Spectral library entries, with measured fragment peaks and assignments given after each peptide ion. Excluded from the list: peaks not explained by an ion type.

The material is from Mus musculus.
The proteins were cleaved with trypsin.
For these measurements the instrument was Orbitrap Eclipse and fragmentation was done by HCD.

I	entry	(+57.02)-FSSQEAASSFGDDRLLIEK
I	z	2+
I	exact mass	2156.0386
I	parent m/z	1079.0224
# M/Z	INTENSITY	ion
120.081	33	Imm-F
129.102	16	y1-H2O
130.086	14	y1-NH3
147.113	16	y1
159.076	13	int. AS
177.102	100	a1
207.113	13	int. SF-CO
216.097	25	int. SQ
235.108	20	int. SF
258.109	8	int. QE
258.145	25	y2-H2O
264.134	13	a2
274.118	15	b2-H2O
276.154	9	y2
292.129	29	b2
329.147	10	int. QEA
345.142	16	int. SQE
361.153	10	b3-H2O
389.240	9	y3
432.174	16	int. SSQE
489.206	10	b4-H2O
636.262	24	b5
707.295	11	b6
771.512	31	y6
886.534	37	y7
1058.581	19	y9
1292.687	15	y11
1379.715	34	y12
1432.728	9	y13-H2O
1450.748	33	y13
1521.788	21	y14
//
Estimated probability: 85%